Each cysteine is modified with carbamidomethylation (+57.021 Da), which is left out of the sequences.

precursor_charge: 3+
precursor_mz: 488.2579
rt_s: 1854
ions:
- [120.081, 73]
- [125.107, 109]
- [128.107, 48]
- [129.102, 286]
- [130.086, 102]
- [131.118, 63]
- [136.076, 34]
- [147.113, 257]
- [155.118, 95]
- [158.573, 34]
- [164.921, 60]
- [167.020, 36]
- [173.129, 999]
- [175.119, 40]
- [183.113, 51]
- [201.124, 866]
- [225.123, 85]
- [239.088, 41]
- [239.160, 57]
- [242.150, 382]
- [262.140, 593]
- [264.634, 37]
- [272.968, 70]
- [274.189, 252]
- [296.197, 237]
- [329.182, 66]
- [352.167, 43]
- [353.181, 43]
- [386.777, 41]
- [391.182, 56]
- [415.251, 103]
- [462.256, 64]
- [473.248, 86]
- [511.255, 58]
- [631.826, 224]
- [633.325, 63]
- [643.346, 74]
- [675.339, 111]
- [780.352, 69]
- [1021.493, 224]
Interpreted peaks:
- y1-H2O, 129.102
- y1-NH3, 130.086
- y1, 147.113
- a2, 173.129
- b2-H2O, 183.113
- b2, 201.124
- internal IQ, 242.150
- y2, 262.140
- b3-H2O, 296.197
- internal SIQ, 329.182
- y3, 391.182
- y8++, 511.255
- y10++, 631.826
- y5, 633.325
- y11++, 675.339
- y6, 780.352
- y8, 1021.493
Candidates, best first:
  LSIQLQM(+15.99)NKEDK - 99%
Modifications: oxidation on M7; Matched intensity: 75%; Neutral mass: 1461.752 Da

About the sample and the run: The sample under study is from Homo sapiens. Digestion was done with trypsin. These are HCD spectra.